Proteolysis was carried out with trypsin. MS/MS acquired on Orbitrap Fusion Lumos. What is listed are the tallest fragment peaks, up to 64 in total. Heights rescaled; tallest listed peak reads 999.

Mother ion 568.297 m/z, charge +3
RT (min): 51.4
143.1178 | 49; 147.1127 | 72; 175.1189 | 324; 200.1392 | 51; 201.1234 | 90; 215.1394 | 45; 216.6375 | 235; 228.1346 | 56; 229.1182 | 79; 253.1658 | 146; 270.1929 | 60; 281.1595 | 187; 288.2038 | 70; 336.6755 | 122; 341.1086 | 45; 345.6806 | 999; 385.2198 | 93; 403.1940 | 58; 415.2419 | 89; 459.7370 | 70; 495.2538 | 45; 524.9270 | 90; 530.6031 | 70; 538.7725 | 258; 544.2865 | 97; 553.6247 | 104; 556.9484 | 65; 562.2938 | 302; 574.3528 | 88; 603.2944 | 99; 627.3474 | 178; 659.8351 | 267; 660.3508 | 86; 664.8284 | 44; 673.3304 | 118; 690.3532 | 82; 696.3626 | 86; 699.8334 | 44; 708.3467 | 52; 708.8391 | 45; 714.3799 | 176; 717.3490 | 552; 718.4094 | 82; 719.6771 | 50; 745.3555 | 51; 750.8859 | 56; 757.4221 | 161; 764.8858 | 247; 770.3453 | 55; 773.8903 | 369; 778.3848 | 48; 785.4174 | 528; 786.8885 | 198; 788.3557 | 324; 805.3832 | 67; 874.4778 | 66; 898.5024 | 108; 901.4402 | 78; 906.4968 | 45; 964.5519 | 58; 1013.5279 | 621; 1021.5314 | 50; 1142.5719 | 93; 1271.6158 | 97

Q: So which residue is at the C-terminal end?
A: Arginine (R).

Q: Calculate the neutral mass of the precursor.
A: 1701.869 Da; that is (m/z − 1.00728) times 3.

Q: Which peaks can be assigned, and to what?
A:
| m/z | ion |
|---|---|
| 175.1189 | y(1) |
| 201.1234 | internal DL-28 |
| 216.6375 | y(3)(2+) |
| 229.1182 | internal DL |
| 253.1658 | b(2)-17 |
| 270.1929 | b(2) |
| 281.1595 | y(4)(2+) |
| 336.6755 | y(5)-18(2+) |
| 345.6806 | y(5)(2+) |
| 385.2198 | b(3) |
| 403.1940 | y(6)(2+) |
| 415.2419 | y(3)-17 |
| 459.7370 | y(7)(2+) |
| 495.2538 | y(8)(2+) |
| 530.6031 | y(13)(3+) |
| 538.7725 | y(9)(2+) |
| 544.2865 | y(4)-17 |
| 562.2938 | prec-18(3+) |
| 603.2944 | y(10)(2+) |
| 627.3474 | b(5) |
| 659.8351 | y(11)(2+) |
| 673.3304 | y(5)-17 |
| 690.3532 | y(5) |
| 696.3626 | b(6)-18 |
| 708.3467 | y(12)-18(2+) |
| 708.8391 | y(12)-17(2+) |
| 714.3799 | b(6) |
| 717.3490 | y(12)(2+) |
| 757.4221 | a(7) |
| 764.8858 | b(13)(2+) |
| 785.4174 | b(7) |
| 786.8885 | y(13)-17(2+) |
| 788.3557 | y(6)-17 |
| 805.3832 | y(6) |
| 898.5024 | b(8) |
| 901.4402 | y(7)-17 |
| 1013.5279 | b(9) |
| 1142.5719 | b(10) |
| 1271.6158 | b(11) |

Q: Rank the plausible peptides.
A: IRDLESALDEETRR (confidence 0.99)